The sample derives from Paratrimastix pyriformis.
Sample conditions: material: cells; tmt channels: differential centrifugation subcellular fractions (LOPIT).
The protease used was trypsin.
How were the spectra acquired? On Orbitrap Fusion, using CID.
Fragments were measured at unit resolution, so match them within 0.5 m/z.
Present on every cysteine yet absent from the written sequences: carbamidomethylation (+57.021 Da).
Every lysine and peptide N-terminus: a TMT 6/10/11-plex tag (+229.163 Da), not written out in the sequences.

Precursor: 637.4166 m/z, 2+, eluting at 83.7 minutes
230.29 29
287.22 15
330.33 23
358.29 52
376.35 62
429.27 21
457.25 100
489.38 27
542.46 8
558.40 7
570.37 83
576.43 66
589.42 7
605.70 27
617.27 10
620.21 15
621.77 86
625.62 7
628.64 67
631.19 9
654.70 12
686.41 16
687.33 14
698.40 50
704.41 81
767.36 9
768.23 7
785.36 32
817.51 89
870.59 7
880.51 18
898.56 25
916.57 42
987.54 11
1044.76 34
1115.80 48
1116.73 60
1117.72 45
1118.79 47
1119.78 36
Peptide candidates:
1. GAVIQSLK, probability 0.99
Modifications: only the fixed ones | Molecular formula: C52[13C]8H106N12[15N]2O15 | Theoretical neutral mass: 1272.8171 Da | Precursor error: +1.2 ppm | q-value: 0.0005 | Protein: Dynein regulatory complex subunit 3 (PAPYR_6008, A0ABQ8UGE3) | Residues: 445-452 | Species: Paratrimastix pyriformis
Fragment matches: 287.22 = b1; 330.33 = a2; 358.29 = b2 or y1-H2O; 376.35 = y1; 429.27 = a3; 457.25 = b3; 489.38 = y2; 542.46 = a4; 558.40 = y3-H2O; 570.37 = b4; 576.43 = y3; 628.64 = precursor-H2O²⁺; 686.41 = y4-H2O; 698.40 = b5; 704.41 = y4; 767.36 = b6-H2O; 785.36 = b6; 817.51 = y5; 870.59 = a7; 880.51 = b7-H2O; 898.56 = b7; 916.57 = y6; 987.54 = y7